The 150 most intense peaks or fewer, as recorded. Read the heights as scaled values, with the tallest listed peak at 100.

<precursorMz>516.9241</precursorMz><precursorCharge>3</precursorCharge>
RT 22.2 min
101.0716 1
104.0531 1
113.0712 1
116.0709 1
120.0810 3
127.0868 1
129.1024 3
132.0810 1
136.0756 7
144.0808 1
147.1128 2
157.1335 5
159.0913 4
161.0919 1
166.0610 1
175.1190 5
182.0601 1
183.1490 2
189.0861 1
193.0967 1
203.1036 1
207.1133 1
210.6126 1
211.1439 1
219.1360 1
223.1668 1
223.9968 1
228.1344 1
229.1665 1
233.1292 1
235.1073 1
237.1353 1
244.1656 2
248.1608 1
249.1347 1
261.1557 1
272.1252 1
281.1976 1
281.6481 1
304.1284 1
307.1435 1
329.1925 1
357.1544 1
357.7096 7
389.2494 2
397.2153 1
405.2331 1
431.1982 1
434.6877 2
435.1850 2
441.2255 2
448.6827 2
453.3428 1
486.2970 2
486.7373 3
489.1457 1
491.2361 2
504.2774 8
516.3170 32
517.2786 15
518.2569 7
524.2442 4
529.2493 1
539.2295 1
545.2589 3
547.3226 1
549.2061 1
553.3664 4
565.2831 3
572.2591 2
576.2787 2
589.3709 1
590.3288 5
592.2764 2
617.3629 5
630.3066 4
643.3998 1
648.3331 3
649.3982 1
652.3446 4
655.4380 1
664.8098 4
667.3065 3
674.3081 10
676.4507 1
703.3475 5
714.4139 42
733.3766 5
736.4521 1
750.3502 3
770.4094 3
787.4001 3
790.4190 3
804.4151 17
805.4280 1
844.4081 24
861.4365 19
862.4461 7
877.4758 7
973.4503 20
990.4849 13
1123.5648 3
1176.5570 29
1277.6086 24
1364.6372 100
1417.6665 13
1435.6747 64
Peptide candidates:
1) LASTWEGIEAC[+57.0215]RR [99%]
PTMs: carbamidomethylation on C11
Formula: C65H105N21O21S
Monoisotopic mass: 1547.7515 Da
Explained intensity: 60%
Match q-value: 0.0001
Protein match: Transaldolase (CHLRE_01g032650v5, A0A2K3E6V1)
Peaks accounted for: a2 at 157.1335, immonium W at 159.0913, internal-ST-CO at 161.0919, y1 at 175.1190, internal-ST at 189.0861, a3 at 244.1656, y4++ at 281.6481, y8-H2O++ at 486.7373, y4-NH3 at 545.2589, y10-H2O++ at 630.3066, y5-NH3 at 674.3081, y6 at 804.4151, y7-NH3 at 844.4081, y7 at 861.4365, y7 isotope at 862.4461, y8-NH3 at 973.4503, y8 at 990.4849, y9 at 1176.5570, y10 at 1277.6086, y11 at 1364.6372, y12-H2O at 1417.6665, y12 at 1435.6747

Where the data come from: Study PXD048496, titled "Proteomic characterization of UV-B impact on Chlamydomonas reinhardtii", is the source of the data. Sample organism: Chlamydomonas reinhardtii. Recorded for this sample: material: cells, membrane-enriched pellet; treatment: control (UV-B blocked); time: 16 h; medium: High Salt Medium. enzyme=trypsin. MS/MS acquired on Q Exactive HF.